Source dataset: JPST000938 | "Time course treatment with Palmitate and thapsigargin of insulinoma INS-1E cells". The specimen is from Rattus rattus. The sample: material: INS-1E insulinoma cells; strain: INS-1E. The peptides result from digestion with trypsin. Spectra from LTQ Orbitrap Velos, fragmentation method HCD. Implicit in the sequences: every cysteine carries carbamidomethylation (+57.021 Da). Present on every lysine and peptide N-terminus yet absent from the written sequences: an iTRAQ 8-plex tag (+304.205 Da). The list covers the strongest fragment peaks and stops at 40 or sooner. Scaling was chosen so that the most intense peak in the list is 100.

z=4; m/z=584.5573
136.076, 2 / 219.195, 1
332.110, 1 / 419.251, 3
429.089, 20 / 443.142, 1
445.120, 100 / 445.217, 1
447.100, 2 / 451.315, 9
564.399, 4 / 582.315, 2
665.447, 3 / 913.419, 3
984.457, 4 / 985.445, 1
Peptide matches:
  NYTDDAIETDDLTIK (99%)
Chemical formula: C87[13C]14H163N23[15N]2O37 | Calculated mass: 2334.2052 Da | Matched intensity: 19% | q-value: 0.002 | Precursor neutral mass: 2334.200 Da | Stretches of unproven order: T3-D5, I7-L12
Marked peaks: y1 at 451.32, b6 at 984.46, y2 at 564.40, b1 at 419.25, y3 at 665.45, b5 at 913.42, b2 at 582.32, imm Y at 136.08, b6 isotope at 985.45